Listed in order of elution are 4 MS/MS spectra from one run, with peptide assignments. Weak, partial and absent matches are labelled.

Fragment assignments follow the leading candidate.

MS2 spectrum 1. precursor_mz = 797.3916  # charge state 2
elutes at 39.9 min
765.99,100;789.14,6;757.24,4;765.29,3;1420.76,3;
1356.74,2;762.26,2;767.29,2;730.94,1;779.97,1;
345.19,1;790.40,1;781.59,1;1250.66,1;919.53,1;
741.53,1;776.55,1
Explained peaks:
345.19 → b1
Candidates: {"[TMT6plex]-DAM[Oxidation]LELNASNDR": 0.60, "another sequence or form": 0.40}
Observed mass: 1592.769 Da

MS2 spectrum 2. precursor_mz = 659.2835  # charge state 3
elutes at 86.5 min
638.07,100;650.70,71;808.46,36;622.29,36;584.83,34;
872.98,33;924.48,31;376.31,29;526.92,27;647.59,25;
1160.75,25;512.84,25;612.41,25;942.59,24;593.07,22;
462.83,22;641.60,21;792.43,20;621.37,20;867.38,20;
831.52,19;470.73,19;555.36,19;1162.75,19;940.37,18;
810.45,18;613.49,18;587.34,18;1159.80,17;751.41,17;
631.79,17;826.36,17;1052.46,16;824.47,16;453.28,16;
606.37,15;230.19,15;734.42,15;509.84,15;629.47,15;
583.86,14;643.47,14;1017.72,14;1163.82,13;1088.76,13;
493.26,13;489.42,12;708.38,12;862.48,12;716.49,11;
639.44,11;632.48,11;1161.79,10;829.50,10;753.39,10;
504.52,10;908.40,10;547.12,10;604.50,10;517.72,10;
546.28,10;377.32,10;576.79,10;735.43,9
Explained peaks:
462.83 → y9++
493.26 → y4
517.72 → b8-H2O++
526.92 → b8++
546.28 → b9-H2O++
555.36 → b9++
583.86 → b10++
584.83 → y11++
612.41 → b11++
622.29 → y5 or b4
751.41 → b5
753.39 → y6
808.46 → b6
810.45 → y7
867.38 → y8
872.98 → b15++
924.48 → y9
1052.46 → b8
Candidates: {"[TMT6plex]-M[Oxidation]GGMEGPFGGGMENM[Oxidation]GR": 0.50, "[TMT6plex]-MGGM[Oxidation]EGPFGGGMENM[Oxidation]GR": 0.40, "[TMT6plex]-M[Oxidation]GGMEGPFGGGM[Oxidation]ENMGR": 0.05}
The peaks do not settle the modification site.
Observed mass: 1974.829 Da

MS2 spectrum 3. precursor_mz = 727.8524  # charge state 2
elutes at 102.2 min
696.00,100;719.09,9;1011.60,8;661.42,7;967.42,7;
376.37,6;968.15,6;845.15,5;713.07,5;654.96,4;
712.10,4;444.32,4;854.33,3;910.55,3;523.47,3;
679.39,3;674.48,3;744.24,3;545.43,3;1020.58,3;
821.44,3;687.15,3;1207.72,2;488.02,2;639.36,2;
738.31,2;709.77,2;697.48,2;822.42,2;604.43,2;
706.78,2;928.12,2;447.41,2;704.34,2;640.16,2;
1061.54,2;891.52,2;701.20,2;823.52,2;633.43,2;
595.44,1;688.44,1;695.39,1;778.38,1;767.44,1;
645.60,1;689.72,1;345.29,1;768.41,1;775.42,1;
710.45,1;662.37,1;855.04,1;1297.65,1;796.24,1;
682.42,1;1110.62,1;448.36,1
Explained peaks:
719.09 → precursor-H2O++
1020.58 → b6
Candidates: {"[TMT6plex]-DC[Carbamidomethyl]SWIEM[Oxidation]IR": 0.90}
Mass error: +0.4 ppm
Backbone bonds with an ion: 1 of 8
Observed mass: 1453.690 Da

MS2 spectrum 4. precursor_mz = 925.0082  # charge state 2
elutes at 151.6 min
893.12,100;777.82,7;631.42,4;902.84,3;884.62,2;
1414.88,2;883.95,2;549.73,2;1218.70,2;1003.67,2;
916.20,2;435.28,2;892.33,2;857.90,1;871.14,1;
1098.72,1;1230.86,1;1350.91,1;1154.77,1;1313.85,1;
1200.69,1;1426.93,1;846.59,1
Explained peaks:
435.28 → y3
631.42 → y5
846.59 → b5
884.62 → y8-H2O
1098.72 → y10-H2O
1218.70 → b9
1414.88 → b11
Candidates: {"[TMT6plex]-ELM[Oxidation]NLTGTIPVPYR": 0.90}
Mass error: +0.0 ppm
Backbone bonds with an ion: 3 of 13
Observed mass: 1848.002 Da

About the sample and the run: The sample was taken from Homo sapiens. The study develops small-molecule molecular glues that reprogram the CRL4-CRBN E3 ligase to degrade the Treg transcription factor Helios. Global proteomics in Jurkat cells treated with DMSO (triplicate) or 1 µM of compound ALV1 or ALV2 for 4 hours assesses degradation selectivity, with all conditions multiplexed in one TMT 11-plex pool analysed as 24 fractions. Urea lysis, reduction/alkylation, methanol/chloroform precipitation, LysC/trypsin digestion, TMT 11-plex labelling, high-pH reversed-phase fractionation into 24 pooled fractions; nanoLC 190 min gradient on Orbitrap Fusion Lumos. Sample conditions: run type: fraction series; strain: Jurkat; material: cells; health: T-cell acute lymphoblastic leukemia cell line; time: 4 hours; tmt channels: vehicle (DMSO) x3, ALV1 1 µM, ALV2 1 µM; fraction: 12. Protease for the digest: trypsin. MS instrument: Orbitrap Fusion Lumos | fragmentation: CID. Expect fragment mass errors of up to 0.5 m/z.